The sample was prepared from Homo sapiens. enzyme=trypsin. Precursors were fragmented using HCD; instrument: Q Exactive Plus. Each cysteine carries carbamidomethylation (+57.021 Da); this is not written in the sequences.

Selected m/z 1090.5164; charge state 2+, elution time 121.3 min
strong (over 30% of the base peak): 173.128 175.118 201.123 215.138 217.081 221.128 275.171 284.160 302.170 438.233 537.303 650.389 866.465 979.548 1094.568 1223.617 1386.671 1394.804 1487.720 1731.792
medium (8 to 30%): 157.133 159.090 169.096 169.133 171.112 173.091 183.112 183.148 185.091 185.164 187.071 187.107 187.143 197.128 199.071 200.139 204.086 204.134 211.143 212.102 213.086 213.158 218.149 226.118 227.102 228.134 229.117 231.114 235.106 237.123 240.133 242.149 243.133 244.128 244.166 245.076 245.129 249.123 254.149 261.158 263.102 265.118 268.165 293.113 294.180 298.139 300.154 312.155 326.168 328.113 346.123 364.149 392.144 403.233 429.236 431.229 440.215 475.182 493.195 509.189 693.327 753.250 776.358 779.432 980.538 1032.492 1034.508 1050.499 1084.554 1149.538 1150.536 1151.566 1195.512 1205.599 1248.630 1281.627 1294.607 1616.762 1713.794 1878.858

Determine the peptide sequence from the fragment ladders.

From precursor m/z 1090.5164 and charge 2+, the neutral mass comes to 2179.018 Da.

The y-ion series, read from the C-terminus, with a start of 19.018 (water plus a proton):
y2 218.149: +199.131 = a gap that may be A + K (this step gives no order)
y3 275.171: +57.022 = G
y4 438.233: +163.062 = Y
y5 537.303: +99.070 = V
y6 650.389: +113.086 = L/I
y7 779.432: +129.043 = E
y8 866.465: +87.033 = S
y9 979.548: +113.083 = L/I
y10 1094.568: +115.020 = D
y11 1223.617: +129.049 = possibly E
y12 1386.671: +163.054 = Y
y13 1487.720: +101.049 = T
y14 1616.762: +129.042 = E
y15 1731.792: +115.030 = possibly D
y16 1878.858: +147.066 = F
Last y -> MH+ (whole peptide): 301.17 = an unassigned stretch

From the N-terminus, the b series, with one proton (1.007) as its origin:
b2 201.123: +200.116 = a gap that may be L/I + S, or T + V (this step gives no order)
b3 302.170: +101.047 = T

What the steps support is <200.116>TF<115.030>ETY<129.049>DLSELVYG<199.131>; they leave the rest open. L stands for leucine or isoleucine, which have the same mass.

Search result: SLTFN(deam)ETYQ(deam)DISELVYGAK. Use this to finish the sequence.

- SL: calculated 200.116, observed 200.116
- N(deam): calculated 115.027, observed 115.030
- Q(deam): calculated 129.043, observed 129.049
- AK: calculated 199.132, observed 199.131
Calculated mass 2179.021 Da; observed 2179.018 Da.

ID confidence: 99%
Interpreted peaks: 173.128 is a2, 183.112 is b2-H2O, 185.164 is LV-CO internal, 187.143 is LT-CO internal, 197.128 is LT-H2O internal, 199.071 is SE-H2O internal, 200.139 is y2-H2O, 201.123 is b2, 213.158 is LV internal, 215.138 is LT internal, 217.081 is SE internal, 218.149 is y2, 221.128 is TF-CO internal, 229.117 is DI internal, 231.114 is TF-H2O internal, 235.106 is FN(deam)-CO internal, 237.123 is TY-CO internal, 243.133 is EL internal, 245.076 is N(deam)E internal, 249.123 is TF internal, 263.102 is FN(deam) internal, 265.118 is TY internal, 275.171 is y3, 284.160 is b3-H2O, 293.113 is YQ(deam) internal, 302.170 is b3, 328.113 is N(deam)ET-H2O internal, 346.123 is N(deam)ET internal, 364.149 is TFN(deam) internal, 392.144 is FN(deam)E internal, 429.236 is SELV internal, 431.229 is b4-H2O, 438.233 is y4, 493.195 is TFN(deam)E internal, 509.189 is N(deam)ETY internal, 537.303 is y5, 650.389 is y6, 779.432 is y7, 866.465 is y8, 979.548 is y9, 1094.568 is y10, 1205.599 is y11-H2O, 1223.617 is y11, 1386.671 is y12, 1487.720 is y13, 1616.762 is y14, 1713.794 is y15-H2O, 1731.792 is y15, 1878.858 is y16